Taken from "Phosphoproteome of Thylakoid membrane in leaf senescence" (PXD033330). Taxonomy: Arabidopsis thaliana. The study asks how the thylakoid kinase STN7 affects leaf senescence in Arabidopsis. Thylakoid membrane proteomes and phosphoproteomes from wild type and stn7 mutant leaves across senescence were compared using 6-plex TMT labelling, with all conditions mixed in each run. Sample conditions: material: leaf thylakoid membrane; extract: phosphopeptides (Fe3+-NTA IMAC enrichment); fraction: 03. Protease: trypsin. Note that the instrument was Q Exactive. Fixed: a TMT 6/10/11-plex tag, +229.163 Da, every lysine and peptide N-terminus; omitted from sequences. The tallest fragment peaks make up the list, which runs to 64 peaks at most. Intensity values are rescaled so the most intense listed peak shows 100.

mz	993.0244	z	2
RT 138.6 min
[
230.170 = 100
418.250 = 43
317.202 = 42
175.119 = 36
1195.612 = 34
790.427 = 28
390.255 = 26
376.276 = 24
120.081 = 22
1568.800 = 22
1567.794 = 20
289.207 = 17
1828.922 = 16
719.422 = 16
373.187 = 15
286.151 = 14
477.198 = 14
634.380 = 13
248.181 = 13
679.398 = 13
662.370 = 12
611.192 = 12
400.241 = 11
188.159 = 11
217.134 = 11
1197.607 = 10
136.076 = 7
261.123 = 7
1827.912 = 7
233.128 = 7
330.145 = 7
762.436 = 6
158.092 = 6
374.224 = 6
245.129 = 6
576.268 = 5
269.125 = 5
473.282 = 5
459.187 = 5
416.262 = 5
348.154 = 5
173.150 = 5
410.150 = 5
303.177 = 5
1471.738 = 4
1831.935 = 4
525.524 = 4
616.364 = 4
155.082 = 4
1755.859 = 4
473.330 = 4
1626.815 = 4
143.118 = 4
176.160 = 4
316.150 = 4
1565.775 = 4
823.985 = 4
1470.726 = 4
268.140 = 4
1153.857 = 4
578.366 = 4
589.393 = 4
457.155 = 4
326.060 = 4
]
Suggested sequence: STPFQPYSEVFGIQR (75%); alternatively STPFQPYSEVFGLQR (20%)
The sequence fits with Ile and with Leu.
Peak identities, assuming the first: 175.12: y(1)+ | 303.18: y(2)+ | 416.26: y(3)+ | 473.28: y(4)+ | 719.42: y(6)+ | 1195.61: y(10)+ | 1470.73: y(12)+ | 1567.79: y(13)+ | 317.20: b(1)+ | 418.25: b(2)+ | 662.37: b(4)+ | 790.43: b(5)+ | 158.09: y(1)-NH3+ | 286.15: y(2)-NH3+ | 400.24: b(2)-H2O+ | 289.21: a(1)+ | 390.26: a(2)+ | 634.38: a(4)+ | 762.44: a(5)+ | 217.13: internal PF-CO | 233.13: internal PY-CO | 245.13: internal PF | 261.12: internal PY | 316.15: internal SEV | 330.15: internal PYS-H2O | 348.15: internal PYS | 373.19: internal PFQ | 477.20: internal PYSE | 576.27: internal PYSEV | 120.08: immonium F | 136.08: immonium Y | 230.17: cleaved tag | 1471.74: y(12)+ 13C | 1568.80: y(13)+ 13C